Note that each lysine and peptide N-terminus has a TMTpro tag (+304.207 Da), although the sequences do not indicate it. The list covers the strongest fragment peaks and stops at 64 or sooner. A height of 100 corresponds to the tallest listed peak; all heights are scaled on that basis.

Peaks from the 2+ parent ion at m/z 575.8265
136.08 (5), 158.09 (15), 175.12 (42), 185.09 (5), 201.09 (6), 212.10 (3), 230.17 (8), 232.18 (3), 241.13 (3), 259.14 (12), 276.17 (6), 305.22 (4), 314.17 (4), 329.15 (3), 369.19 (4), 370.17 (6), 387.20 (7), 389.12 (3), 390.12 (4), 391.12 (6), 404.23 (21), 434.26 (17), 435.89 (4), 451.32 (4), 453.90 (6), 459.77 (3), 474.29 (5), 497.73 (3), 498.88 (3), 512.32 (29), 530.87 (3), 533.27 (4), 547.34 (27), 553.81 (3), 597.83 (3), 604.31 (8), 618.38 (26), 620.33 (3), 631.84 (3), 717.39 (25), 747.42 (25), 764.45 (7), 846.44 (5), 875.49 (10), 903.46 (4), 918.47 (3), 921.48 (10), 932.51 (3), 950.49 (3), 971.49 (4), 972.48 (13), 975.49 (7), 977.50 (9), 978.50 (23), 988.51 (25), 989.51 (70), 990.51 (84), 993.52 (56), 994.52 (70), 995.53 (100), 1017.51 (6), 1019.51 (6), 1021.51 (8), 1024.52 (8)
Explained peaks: y1 (175.12); b2 (547.34); b3 (618.38); y6 (717.39); b4 (747.42); y3 (404.23); b1 (434.26); y1-NH3 (158.09); y2-NH3 (259.14); b5 (875.49); y5 (604.31); y3-NH3 (387.20); y2 (276.17); y4 (533.27); internal-LAE (314.17); whole tag (305.22); internal-AEQ (329.15)
Match: ELAEQTR
Certainty: firm, 99%
Modifications: only the fixed ones
Monoisotopic mass: 1149.6314 Da
Intensity explained: 28%
Bond coverage: 6 of 6
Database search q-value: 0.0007
Protein: Adhesion G protein-coupled receptor L3 (Adgrl3, Q80TS3)
Neutral mass: 1149.638 Da

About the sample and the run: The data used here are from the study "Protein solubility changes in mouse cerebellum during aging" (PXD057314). The biological source of the sample is Mus musculus. Sample details: run type: fraction series; material: cerebellum; fraction: 30. Proteins were subjected to digestion with trypsin. Spectra were recorded on Orbitrap Exploris 480 using HCD fragmentation.